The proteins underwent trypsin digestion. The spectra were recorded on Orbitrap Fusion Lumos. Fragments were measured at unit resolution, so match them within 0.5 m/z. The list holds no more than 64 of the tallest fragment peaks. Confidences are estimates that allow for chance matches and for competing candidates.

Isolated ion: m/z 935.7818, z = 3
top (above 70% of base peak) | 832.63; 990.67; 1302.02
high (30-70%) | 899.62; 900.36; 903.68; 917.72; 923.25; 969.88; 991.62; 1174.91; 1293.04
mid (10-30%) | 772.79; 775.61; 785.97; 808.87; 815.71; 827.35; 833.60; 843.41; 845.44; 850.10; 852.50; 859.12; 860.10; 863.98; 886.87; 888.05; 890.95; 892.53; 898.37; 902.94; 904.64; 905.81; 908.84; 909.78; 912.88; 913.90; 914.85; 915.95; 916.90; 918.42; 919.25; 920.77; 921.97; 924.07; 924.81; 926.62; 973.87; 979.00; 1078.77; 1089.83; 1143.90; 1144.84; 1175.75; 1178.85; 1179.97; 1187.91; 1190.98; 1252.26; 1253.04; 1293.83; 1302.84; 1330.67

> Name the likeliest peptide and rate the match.
#1 EISKEVEDSELADVATVSAGNNDEVGK (99%)

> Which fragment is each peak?
m/z 1302.02: b25 2+
m/z 990.67: y10
m/z 832.63: y8
m/z 1174.91: y23 2+
m/z 903.68: y9
m/z 991.62: y10 isotope
m/z 1293.04: b25-H2O 2+
m/z 908.84: b17 2+
m/z 775.61: y7
m/z 904.64: y9 isotope
m/z 815.71: b7
m/z 833.60: y8 isotope
m/z 1252.26: b24 2+
m/z 859.12: b16 2+
m/z 1187.91: b23 2+
m/z 1089.83: y11
m/z 808.87: b15 2+